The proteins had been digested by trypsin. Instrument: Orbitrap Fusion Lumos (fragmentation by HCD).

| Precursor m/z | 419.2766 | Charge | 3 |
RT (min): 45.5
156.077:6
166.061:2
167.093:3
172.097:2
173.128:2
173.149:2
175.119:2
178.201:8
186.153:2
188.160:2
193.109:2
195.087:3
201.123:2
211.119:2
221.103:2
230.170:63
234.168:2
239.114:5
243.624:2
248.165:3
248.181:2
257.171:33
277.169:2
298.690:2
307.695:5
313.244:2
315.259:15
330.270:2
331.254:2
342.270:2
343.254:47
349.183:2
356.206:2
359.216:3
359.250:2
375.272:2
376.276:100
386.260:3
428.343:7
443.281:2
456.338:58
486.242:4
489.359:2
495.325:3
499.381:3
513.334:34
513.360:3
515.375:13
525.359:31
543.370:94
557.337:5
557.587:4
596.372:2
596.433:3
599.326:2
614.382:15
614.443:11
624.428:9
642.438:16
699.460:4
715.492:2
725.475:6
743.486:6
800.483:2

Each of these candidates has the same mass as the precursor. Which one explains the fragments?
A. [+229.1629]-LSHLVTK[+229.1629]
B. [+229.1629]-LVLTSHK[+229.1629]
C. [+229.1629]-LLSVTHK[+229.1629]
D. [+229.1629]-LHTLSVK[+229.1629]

It's C: [+229.1629]-LLSVTHK[+229.1629].

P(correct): 0.99
Fragment assignments:
173.13 internal-LS-CO
201.12 internal-LS
211.12 internal-TH-CO
221.10 internal-TH-H2O
230.17 whole tag
239.11 internal-TH
257.17 y2++
298.69 y3-H2O++
307.70 y3++
315.26 a1
343.25 b1
359.25 y1-NH3
376.28 y1
428.34 a2
456.34 b2
495.33 y2-H2O
513.33 y2
515.38 a3
525.36 b3-H2O
543.37 b3
596.37 y3-H2O
614.38 y3
614.44 a4
624.43 b4-H2O
642.44 b4
715.49 a5
725.48 b5-H2O
743.49 b5
800.48 y5